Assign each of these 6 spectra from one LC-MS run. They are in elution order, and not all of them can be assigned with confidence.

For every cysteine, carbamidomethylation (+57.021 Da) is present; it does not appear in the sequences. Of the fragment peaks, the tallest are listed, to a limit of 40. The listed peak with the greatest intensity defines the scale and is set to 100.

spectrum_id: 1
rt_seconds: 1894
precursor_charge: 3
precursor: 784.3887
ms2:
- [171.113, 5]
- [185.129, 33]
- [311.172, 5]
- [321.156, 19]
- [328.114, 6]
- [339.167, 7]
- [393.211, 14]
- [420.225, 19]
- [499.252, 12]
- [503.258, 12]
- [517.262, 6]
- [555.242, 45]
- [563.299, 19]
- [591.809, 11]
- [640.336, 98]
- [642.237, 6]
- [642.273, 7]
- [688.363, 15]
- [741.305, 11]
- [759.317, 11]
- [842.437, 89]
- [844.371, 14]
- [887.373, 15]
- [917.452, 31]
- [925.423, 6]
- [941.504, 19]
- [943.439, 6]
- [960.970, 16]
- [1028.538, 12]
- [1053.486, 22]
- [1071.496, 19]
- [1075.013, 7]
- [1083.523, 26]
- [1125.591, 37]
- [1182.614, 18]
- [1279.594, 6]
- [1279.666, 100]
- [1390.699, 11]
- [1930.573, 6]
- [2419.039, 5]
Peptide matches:
1. ALSGTSPDDVQPGPSVGPPSKDKD 0.60
2. something else 0.40
What each peak is:
* 185.13 = b2
* 517.26 = b6
* 844.37 = b9
* 943.44 = b10
* 1071.50 = b11
* 1390.70 = y14-H2O
* 1075.01 = y22-H2O^2
* 311.17 = b4-H2O
* 499.25 = b6-H2O
* 925.42 = b10-H2O
* 1053.49 = b11-H2O

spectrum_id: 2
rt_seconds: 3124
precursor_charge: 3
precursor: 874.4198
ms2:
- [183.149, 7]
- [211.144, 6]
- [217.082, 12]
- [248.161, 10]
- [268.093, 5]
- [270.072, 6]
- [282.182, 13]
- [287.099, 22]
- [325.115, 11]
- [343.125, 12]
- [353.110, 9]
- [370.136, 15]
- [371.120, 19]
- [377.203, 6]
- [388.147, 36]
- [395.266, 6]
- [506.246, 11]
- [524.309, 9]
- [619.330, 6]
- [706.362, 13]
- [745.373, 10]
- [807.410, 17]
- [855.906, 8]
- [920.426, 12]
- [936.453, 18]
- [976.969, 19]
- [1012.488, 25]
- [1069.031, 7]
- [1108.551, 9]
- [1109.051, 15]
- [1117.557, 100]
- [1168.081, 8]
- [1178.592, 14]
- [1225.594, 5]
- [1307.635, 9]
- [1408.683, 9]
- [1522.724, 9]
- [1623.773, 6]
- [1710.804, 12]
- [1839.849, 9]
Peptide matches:
1. GNDTPLALESTN(+0.98)TEKETSLEETKI 0.90
Matched intensity: 63%
What each peak is:
* 619.33 = y5
* 1522.72 = y13
* 1623.77 = y14
* 1710.80 = y15
* 855.91 = y15^2
* 1839.85 = y16
* 920.43 = y16^2
* 976.97 = y17^2
* 1012.49 = y18^2
* 1069.03 = y19^2
* 1117.56 = y20^2
* 1168.08 = y21^2
* 1225.59 = y22^2
* 287.10 = b3
* 388.15 = b4
* 1108.55 = y20-H2O^2
* 1109.05 = y20-NH3^2
* 270.07 = b3-NH3
* 370.14 = b4-H2O
* 371.12 = b4-NH3

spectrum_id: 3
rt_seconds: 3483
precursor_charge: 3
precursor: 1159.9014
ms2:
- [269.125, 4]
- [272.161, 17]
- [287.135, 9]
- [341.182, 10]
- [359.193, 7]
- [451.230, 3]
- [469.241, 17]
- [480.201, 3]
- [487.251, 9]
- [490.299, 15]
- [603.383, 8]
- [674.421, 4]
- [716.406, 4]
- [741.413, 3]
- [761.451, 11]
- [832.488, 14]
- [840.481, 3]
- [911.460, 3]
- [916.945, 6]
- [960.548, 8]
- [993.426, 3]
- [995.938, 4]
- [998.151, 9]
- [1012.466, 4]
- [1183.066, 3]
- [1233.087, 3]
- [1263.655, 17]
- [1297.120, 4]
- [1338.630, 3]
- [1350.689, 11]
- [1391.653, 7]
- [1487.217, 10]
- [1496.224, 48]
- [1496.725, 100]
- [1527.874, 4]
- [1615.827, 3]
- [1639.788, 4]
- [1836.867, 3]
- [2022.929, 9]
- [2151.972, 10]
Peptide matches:
1. TVASQPISTQTLVEGENDEQSSTDQASAIKTKN 0.99
Matched intensity: 84%
What each peak is:
* 490.30 = y4
* 603.38 = y5
* 674.42 = y6
* 761.45 = y7
* 832.49 = y8
* 960.55 = y9
* 1263.66 = y12
* 1350.69 = y13
* 1836.87 = y17
* 2022.93 = y19
* 2151.97 = y20
* 1233.09 = y23^2
* 1297.12 = y24^2
* 1496.22 = y28^2
* 272.16 = b3
* 359.19 = b4
* 487.25 = b5
* 1338.63 = y25-H2O^2
* 1487.22 = y28-H2O^2
* 341.18 = b4-H2O
* 469.24 = b5-H2O
* 269.13 = int(ASQ-H2O)
* 287.14 = int(ASQ)
* 1496.73 = y28^2 isotope

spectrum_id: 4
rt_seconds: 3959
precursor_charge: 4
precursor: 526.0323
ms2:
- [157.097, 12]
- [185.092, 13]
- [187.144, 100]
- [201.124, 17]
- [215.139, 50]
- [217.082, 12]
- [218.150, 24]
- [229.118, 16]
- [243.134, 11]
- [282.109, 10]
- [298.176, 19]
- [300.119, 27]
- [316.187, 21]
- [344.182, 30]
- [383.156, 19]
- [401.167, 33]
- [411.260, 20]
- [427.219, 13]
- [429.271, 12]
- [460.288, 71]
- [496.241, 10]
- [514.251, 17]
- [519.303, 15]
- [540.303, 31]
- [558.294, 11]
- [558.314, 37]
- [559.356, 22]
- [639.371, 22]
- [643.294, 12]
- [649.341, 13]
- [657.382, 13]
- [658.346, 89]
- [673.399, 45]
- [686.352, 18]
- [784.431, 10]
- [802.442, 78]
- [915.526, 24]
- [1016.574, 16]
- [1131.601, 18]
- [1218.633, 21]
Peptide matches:
1. TITLEVEPSDTIEN(+0.98)VKAKI 0.70
2. TITLEVEPSDTIENVKAKI isolated at M+1 0.20
The extra dalton could be deamidation or an isotope peak.
What each peak is under the best match:
* 558.29 = y15^3
* 215.14 = b2
* 316.19 = b3
* 429.27 = b4
* 558.31 = b5
* 657.38 = b6
* 298.18 = b3-H2O
* 411.26 = b4-H2O
* 540.30 = b5-H2O
* 639.37 = b6-H2O
* 187.14 = a2
* 157.10 = int(PS-CO)
* 185.09 = int(PS)
* 201.12 = int(EV-CO)
* 217.08 = int(DT)
* 229.12 = int(EV)
* 243.13 = int(LE)
* 282.11 = int(PSD-H2O)
* 300.12 = int(PSD)
* 344.18 = int(TLE)
* 401.17 = int(PSDT)
* 514.25 = int(PSDTI)
* 643.29 = int(PSDTIE)

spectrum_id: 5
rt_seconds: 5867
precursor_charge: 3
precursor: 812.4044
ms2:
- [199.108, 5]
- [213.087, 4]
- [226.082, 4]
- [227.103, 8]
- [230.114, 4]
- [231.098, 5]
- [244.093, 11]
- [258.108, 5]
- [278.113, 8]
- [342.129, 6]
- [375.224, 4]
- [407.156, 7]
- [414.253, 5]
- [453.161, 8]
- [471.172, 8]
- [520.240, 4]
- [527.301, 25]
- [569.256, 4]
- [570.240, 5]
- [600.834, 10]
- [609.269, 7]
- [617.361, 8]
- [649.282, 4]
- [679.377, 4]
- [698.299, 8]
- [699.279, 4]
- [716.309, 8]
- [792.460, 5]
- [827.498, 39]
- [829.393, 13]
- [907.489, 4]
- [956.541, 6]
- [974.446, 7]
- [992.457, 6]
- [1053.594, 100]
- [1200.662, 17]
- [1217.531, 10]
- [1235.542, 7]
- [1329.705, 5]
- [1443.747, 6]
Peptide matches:
1. QETEVELYNEFPEPIKLDKN 0.99
Matched intensity: 91%
What each peak is:
* 617.36 = y5
* 827.50 = y7
* 414.25 = y7^2
* 956.54 = y8
* 1053.59 = y9
* 527.30 = y9^2
* 1200.66 = y10
* 600.83 = y10^2
* 1329.71 = y11
* 1443.75 = y12
* 258.11 = b2
* 716.31 = b6
* 829.39 = b7
* 992.46 = b8
* 1235.54 = b10
* 342.13 = b3-NH3
* 471.17 = b4-NH3
* 569.26 = b5-H2O
* 570.24 = b5-NH3
* 698.30 = b6-H2O
* 699.28 = b6-NH3
* 974.45 = b8-H2O
* 1217.53 = b10-H2O
* 230.11 = a2
* 199.11 = int(PE-CO)
* 213.09 = int(ET-H2O)
* 226.08 = int(NE-H2O)
* 227.10 = int(PE)
* 231.10 = int(ET)
* 244.09 = int(NE)
* 278.11 = int(YN)
* 407.16 = int(YNE)
* 520.24 = int(ELYN)

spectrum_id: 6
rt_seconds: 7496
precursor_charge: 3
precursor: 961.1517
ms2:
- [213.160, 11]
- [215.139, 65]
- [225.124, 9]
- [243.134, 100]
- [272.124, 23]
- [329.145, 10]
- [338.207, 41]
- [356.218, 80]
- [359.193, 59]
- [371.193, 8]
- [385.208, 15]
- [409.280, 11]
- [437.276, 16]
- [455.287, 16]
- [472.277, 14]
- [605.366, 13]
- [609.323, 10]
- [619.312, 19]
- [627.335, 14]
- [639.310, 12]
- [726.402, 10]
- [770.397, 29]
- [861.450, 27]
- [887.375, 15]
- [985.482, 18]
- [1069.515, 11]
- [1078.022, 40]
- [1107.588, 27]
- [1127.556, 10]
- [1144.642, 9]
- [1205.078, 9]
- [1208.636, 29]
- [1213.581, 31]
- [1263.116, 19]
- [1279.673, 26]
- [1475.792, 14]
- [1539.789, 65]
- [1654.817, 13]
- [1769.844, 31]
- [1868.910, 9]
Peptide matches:
1. EILVGDVGQTVDDPYATFVKM(+15.99)LPDKD 0.55
2. something else 0.45
What each peak is:
* 243.13 = b2
* 356.22 = b3
* 455.29 = b4
* 627.34 = b6
* 726.40 = b7
* 1069.52 = y19-H2O^2
* 1205.08 = y22-H2O^2
* 225.12 = b2-H2O
* 338.21 = b3-H2O
* 437.28 = b4-H2O
* 609.32 = b6-H2O
* 215.14 = a2
* 213.16 = int(LV)
* 272.12 = int(VGD)
* 329.15 = int(GDVG)
* 371.19 = int(VGDV)
* 385.21 = int(LVGD)

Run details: The biological source of the sample is Homo sapiens. Experimental condition: strain: A549; material: cells; treatment: TNF-alpha; extract: diGly ubiquitin remnant enrichment, SCX fractionation; method: SILAC labelling; fraction: 1. Fragmentation method: HCD.